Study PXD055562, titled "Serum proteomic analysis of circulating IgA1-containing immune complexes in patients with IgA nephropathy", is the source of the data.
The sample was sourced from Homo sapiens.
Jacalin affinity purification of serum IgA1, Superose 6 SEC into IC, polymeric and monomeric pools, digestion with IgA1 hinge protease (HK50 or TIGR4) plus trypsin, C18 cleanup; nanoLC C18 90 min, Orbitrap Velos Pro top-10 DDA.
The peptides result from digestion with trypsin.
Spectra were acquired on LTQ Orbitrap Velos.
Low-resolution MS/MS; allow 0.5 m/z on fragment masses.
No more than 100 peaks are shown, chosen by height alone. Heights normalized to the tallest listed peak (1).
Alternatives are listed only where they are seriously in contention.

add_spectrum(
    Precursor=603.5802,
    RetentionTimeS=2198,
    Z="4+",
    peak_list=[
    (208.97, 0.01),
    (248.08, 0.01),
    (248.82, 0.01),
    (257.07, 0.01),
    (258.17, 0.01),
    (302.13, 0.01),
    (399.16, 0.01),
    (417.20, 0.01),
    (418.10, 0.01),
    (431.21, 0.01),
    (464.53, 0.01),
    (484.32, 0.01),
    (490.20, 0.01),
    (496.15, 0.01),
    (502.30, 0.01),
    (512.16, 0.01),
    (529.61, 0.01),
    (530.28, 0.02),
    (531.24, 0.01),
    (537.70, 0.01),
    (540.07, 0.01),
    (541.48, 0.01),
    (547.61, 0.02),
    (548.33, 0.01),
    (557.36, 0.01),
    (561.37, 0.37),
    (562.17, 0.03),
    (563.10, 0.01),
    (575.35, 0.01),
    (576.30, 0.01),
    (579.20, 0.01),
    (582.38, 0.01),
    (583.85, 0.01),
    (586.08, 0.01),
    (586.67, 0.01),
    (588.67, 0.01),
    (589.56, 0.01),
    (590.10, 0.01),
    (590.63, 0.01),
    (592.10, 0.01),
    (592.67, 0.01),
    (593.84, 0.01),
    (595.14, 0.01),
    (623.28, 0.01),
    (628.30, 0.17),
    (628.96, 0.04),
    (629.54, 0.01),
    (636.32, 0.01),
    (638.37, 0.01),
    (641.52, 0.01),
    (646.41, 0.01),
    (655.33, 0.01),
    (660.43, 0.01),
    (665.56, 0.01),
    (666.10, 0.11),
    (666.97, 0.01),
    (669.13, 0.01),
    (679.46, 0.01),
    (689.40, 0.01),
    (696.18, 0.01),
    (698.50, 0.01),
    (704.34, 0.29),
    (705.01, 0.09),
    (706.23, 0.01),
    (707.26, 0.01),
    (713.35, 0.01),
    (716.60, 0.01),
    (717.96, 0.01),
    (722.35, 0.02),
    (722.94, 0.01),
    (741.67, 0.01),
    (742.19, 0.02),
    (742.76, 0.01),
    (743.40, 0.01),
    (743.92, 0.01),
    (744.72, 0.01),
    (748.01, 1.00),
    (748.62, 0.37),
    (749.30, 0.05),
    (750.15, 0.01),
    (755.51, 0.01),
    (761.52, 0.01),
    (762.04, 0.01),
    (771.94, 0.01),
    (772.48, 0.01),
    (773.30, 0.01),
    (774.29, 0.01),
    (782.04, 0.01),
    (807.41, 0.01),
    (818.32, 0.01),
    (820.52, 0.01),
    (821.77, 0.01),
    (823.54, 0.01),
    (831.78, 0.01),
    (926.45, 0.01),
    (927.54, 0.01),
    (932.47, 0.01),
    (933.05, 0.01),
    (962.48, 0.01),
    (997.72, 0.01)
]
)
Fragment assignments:
y15+++: 547.61
y17+++: 628.30
y18+++: 666.10
y19+++: 704.34
y20+++: 748.01
First choice: AVMDINKPGPLFKPENGLLETK (favoured, 65%)